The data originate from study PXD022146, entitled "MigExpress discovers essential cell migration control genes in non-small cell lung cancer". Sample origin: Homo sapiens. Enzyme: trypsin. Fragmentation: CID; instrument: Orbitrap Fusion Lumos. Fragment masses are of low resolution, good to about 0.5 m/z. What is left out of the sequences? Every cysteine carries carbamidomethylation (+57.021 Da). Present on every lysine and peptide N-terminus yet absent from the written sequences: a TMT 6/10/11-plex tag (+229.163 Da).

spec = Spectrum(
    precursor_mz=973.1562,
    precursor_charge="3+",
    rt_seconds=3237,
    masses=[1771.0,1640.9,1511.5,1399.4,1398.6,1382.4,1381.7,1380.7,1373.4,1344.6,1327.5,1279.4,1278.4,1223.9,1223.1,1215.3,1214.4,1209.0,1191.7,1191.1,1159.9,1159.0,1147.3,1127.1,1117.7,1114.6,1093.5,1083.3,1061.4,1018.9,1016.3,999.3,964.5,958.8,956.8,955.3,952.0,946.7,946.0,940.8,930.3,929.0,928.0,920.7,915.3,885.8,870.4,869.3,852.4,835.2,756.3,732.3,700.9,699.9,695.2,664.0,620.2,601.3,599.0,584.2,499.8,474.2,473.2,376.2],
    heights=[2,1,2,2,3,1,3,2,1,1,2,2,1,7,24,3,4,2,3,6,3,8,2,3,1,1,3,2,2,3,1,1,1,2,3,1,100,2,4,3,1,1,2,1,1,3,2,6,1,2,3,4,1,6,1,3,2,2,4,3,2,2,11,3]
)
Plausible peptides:
- NYISQYSEIAIQMMM(ox)HMQPK - likely, 75%
- NYISQYSEIAIQMM(ox)MHMQPK - long shot, 20%
Localization is not certain.
From protein: Prosaposin (PSAP, P07602) | Species: Homo sapiens | Measured neutral mass: 2916.447 Da
What each peak is for the leading candidate:
- 376.2: y1 +K
- 473.2: y2 +P
- 732.3: y4 +MQ
- 869.3: y5 +H
- 1398.6: b10
- 699.9: b10 2+
- 756.3: b11 2+ +I
- 885.8: b13 2+ +QM
- 1093.5: b16 2+ +MM(ox)H
- 1159.0: b17 2+ +M
- 1223.1: b18 2+ +Q
- 584.2: y3-NH3
- 474.2: y2 M+1
- 870.4: y5 M+1